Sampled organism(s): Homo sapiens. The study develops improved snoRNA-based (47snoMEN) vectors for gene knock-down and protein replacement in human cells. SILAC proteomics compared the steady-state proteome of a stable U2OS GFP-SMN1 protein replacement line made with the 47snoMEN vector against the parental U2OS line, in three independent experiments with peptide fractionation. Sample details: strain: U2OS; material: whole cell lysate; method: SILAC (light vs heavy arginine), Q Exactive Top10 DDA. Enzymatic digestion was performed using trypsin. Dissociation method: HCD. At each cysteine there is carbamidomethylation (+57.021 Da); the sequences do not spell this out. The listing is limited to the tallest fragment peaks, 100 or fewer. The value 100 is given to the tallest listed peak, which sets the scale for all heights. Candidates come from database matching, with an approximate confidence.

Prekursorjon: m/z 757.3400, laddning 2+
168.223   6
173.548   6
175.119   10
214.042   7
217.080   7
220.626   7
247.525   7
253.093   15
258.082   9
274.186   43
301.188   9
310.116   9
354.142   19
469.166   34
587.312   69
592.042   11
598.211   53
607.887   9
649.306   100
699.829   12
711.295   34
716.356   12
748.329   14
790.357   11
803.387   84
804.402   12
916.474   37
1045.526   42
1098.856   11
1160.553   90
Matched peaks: 175.12 -> y1 | 274.19 -> y2 | 587.31 -> y5 | 716.36 -> y6 | 803.39 -> y7 | 916.47 -> y8 | 1045.53 -> y9 | 1160.55 -> y10 | 649.31 -> y11^2 | 699.83 -> y12^2 | 217.08 -> b2 | 354.14 -> b3 | 469.17 -> b4 | 598.21 -> b5 | 711.30 -> b6 | 748.33 -> precursor-H2O^2 | 253.09 -> internal HD
Putative IDs:
* DTHDQ[+0.9840]LSEPSEVR, 99%
Mods: deamidation on Q5
Chemical formula: C61H96N18O27
Calculated monoisotopic mass: 1512.6692 Da
Intensity explained: 86%
Backbone bonds with an ion: 10 of 12
Organism: Homo sapiens
Order taken from the database: P9-E11